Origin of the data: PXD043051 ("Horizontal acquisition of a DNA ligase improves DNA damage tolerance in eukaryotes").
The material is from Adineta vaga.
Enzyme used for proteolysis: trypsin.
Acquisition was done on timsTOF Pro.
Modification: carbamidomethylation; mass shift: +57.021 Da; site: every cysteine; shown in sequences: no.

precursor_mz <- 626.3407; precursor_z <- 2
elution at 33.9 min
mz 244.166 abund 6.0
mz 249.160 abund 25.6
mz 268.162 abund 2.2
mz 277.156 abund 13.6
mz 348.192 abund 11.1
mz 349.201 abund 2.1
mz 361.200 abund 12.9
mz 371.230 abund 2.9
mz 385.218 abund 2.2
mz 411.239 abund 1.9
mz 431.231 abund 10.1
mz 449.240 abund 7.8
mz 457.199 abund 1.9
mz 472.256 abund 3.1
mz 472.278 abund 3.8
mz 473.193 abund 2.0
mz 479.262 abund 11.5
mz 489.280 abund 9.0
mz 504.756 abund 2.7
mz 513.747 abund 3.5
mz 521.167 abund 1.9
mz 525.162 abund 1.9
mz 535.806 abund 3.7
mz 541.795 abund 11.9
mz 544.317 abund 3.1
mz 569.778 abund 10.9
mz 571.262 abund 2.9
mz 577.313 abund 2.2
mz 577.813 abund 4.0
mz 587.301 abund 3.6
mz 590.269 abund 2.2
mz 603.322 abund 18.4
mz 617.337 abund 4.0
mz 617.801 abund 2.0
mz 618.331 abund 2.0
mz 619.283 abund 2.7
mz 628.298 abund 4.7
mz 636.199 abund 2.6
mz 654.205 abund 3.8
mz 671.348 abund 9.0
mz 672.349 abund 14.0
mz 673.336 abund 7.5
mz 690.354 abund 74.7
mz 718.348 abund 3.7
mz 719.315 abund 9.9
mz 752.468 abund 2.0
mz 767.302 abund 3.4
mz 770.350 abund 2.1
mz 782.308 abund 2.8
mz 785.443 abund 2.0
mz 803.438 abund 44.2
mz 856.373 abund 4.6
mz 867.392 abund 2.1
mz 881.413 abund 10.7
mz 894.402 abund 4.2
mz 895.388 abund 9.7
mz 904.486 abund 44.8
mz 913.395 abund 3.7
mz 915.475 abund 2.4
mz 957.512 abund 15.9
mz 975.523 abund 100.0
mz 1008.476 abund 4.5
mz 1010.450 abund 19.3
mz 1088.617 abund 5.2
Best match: YIATLSNSNIR [0.99]
Mods: none
Share of listed intensity explained: 67%
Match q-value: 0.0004
Neutral mass: 1250.667 Da
Stretches of unproven order: S8-R11
Ions assigned: a2 (249.16), b2 (277.16), b3 (348.19), y3-17 (385.22), b4-18 (431.23), b4 (449.24), y4-17 (472.26), y9-18^2 (479.26), y4 (489.28), y10-18^2 (535.81), b5-18 (544.32), y5 (603.32), precursor-18^2 (617.34), y6-18 (672.35), y6 (690.35), y7 (803.44), y8 (904.49), y9-18 (957.51), y9 (975.52), y10 (1088.62)